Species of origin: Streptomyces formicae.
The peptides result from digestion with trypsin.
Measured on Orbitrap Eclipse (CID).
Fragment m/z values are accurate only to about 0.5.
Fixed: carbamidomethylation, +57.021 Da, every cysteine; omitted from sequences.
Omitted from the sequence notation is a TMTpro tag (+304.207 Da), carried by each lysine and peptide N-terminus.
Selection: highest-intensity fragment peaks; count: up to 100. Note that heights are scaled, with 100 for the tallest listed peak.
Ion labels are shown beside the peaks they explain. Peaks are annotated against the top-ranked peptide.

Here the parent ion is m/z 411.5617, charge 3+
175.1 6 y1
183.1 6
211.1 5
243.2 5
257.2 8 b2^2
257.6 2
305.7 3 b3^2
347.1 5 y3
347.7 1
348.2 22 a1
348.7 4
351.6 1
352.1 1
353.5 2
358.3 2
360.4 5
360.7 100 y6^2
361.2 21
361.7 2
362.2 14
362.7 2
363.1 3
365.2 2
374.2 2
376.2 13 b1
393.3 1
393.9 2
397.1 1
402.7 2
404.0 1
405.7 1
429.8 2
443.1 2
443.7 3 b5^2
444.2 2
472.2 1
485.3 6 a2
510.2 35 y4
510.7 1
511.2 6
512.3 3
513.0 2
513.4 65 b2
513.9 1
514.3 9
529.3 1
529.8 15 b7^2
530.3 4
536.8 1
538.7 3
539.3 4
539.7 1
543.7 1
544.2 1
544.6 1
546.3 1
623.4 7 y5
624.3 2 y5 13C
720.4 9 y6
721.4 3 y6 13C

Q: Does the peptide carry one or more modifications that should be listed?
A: No, none.

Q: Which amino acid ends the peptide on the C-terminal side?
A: Arginine, symbol R.

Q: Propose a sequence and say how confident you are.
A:
1) AHPLYGDR: confident

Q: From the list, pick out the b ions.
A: b1, b2, b3, b5 and b7.

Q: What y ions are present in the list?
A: y1, y3, y4, y5 and y6.

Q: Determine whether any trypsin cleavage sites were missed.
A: Zero.

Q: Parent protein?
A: Ferredoxin reductase (KY5_2526c, A0A291Q7Y9), residues 294 to 301.